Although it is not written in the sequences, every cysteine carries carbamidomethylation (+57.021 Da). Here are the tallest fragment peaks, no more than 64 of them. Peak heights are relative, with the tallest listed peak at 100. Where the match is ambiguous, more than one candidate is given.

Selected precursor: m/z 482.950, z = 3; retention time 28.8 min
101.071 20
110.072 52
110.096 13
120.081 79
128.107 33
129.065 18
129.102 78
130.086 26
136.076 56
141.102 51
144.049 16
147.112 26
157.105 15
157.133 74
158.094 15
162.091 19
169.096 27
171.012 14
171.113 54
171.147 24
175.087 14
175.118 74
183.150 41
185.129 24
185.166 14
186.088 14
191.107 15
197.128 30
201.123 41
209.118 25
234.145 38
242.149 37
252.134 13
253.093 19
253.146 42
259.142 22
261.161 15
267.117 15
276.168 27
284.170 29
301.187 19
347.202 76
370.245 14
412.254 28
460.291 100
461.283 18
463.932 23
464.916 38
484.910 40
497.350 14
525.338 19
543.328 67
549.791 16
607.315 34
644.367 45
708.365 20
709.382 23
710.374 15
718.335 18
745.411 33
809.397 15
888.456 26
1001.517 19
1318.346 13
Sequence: (ac)-LKGAILTTM(ox)LATR
ID confidence: 0.85
Lower-ranked matches: something unlisted, probability 0.15
Formula: C63H115N17O19S
Explained intensity: 30%
Bond coverage: 9 of 12
Residues the ladder does not order: L1-G3, L6-T7
Annotated peaks: 175.118 -> y1, 276.168 -> y2, 347.202 -> y3, 460.291 -> y4, 607.315 -> y5, 708.365 -> y6, 171.113 -> b3 2+, 412.254 -> b4, 525.338 -> b5, 370.245 -> b7 2+, 158.094 -> y1-NH3, 259.142 -> y2-NH3, 644.367 -> y6-CH4SO, 128.107 -> a1, 242.149 -> int(GAI)

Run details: Sample: Mus musculus. Sample details: material: cerebral cortex; genotype: 14-3-3θ S232A knock-in; sex: male; time: 3 months of age; extract: anti-14-3-3θ immunoprecipitation. Peptides were generated by digestion with trypsin. Fragmentation: HCD; instrument: LTQ Orbitrap Velos.